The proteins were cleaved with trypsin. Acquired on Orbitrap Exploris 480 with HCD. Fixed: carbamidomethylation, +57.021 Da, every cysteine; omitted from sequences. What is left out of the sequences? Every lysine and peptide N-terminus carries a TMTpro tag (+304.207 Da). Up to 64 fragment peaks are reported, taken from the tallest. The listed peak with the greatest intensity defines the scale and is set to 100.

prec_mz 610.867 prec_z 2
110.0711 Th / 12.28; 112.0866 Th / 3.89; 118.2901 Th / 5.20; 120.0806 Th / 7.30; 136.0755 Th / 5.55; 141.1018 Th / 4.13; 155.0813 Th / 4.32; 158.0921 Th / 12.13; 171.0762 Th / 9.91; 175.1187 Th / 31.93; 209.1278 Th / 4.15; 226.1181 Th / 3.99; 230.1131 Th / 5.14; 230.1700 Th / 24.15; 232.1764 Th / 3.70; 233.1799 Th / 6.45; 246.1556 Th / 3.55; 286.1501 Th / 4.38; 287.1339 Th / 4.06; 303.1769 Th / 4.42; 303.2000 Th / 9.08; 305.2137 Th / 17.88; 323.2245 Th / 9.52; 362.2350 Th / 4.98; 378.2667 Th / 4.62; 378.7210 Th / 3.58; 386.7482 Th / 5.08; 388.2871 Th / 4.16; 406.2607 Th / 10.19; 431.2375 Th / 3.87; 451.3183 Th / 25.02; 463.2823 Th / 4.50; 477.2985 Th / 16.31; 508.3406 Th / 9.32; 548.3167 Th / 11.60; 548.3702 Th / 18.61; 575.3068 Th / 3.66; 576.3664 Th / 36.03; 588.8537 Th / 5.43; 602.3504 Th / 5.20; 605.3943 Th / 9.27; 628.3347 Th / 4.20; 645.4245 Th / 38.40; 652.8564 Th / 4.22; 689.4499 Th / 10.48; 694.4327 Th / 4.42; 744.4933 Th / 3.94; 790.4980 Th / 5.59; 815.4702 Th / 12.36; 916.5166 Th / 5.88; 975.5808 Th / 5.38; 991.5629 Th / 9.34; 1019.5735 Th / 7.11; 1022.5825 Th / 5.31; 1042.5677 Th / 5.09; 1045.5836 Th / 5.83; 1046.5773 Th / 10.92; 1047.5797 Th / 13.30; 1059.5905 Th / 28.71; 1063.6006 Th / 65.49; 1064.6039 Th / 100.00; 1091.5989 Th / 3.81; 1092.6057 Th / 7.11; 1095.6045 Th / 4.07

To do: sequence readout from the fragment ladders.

A precursor at m/z 610.867 with charge 2+ means a neutral mass of 1219.719 Da.

y series from the C-terminal end, starting value H2O + H+ (19.018):
y1 175.1187: +156.1009 = R
y2 246.1556: +71.0369 = A
y3 303.1769: +57.0213 = G
y4 431.2375: +128.0606 = Q
y(n) 815.4702: +384.2327 = a gap, not read here
From the end of the y ladder to the whole peptide (MH+): 405.26 = T with the terminal +304.21

b series, reading in from the N-terminus, initial value a proton (1.007):
b1 406.2607: +405.2534 = T with the terminal +304.21
b2 463.2823: +57.0216 = G
b3 576.3664: +113.0841 = L/I
b4 689.4499: +113.0835 = L/I
b5 790.4980: +101.0481 = T
b7 975.5808: +185.0828 = a gap that fits A + N, or G + Q (order open)
The last b ion falls 227.14 short of MH+ minus water, which corresponds to a gap that fits A + R, or L/I + N, or Q + V (order open)

With a calculated mass of 1219.721 Da, TGIITQGAR is the matched peptide. The mass differences alone cannot distinguish L from I.

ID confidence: 99%
Interpreted peaks: 175.1187: y1 +R, 246.1556: y2 +A, 303.1769: y3 +G, 431.2375: y4 +Q, 815.4702: y8, 406.2607: b1 +T, 463.2823: b2 +G, 576.3664: b3 +I, 689.4499: b4 +I, 790.4980: b5 +T, 975.5808: b7 +QG, 158.0921: y1-NH3, 286.1501: y3-NH3, 628.3347: y6-NH3, 378.2667: a1, 548.3702: a3, 602.3504: prec-NH3(2+), 287.1339: int(TQG), 112.0866: immonium R-NH3, 305.2137: intact tag